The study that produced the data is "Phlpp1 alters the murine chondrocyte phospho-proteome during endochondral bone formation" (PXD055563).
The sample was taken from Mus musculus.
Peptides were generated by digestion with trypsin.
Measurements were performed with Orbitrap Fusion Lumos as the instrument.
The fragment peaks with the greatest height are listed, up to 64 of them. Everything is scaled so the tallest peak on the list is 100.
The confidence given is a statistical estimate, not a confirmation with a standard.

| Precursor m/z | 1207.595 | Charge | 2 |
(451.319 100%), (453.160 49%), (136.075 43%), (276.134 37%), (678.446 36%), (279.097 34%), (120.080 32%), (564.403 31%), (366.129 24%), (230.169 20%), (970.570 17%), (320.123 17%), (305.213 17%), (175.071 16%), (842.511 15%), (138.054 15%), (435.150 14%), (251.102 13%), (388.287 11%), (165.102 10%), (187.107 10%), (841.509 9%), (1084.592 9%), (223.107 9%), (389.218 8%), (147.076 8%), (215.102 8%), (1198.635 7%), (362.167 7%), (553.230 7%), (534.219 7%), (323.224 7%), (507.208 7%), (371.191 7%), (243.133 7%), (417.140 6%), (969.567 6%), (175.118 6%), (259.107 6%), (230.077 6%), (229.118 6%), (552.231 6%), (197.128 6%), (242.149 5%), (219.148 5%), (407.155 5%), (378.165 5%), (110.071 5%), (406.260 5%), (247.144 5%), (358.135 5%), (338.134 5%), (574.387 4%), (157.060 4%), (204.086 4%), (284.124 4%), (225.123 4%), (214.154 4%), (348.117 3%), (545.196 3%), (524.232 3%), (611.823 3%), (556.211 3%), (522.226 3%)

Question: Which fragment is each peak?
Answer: 451.319 [y1 +K[+304.2071]], 564.403 [y2 +I], 678.446 [y3 +N], 841.509 [y4 +Y], 969.567 [y6 +GA], 1084.592 [y7 +D], 1198.635 [y8 +N], 175.071 [b2 +SS], 338.134 [b3 +Y], 453.160 [b4 +D], 552.231 [b5 +V], 157.060 [b2-H2O], 320.123 [b3-H2O], 435.150 [b4-H2O], 534.219 [b5-H2O], 147.076 [a2], 524.232 [a5], 187.107 [internal DV-CO], 214.154 [internal QL-CO], 215.102 [internal DV], 219.148 [internal VF-CO], 223.107 [internal SY-CO], 225.123 [internal LE-H2O], 230.077 [internal ND], 242.149 [internal QL], 243.133 [internal LE], 247.144 [internal VF], 251.102 [internal SY], 276.134 [internal FQ], 279.097 [internal YD], 348.117 [internal SYD-H2O], 358.135 [internal NDGA], 366.129 [internal SYD], 371.191 [internal QLE], 378.165 [internal YDV], 389.218 [internal FQL], 407.155 [internal DGAY], 120.080 [immonium F], 136.075 [immonium Y], 305.213 [tag ion]

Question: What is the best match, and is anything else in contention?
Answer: {"SSYDVFQLEFNDGAYNIK[+304.2071]": 0.99}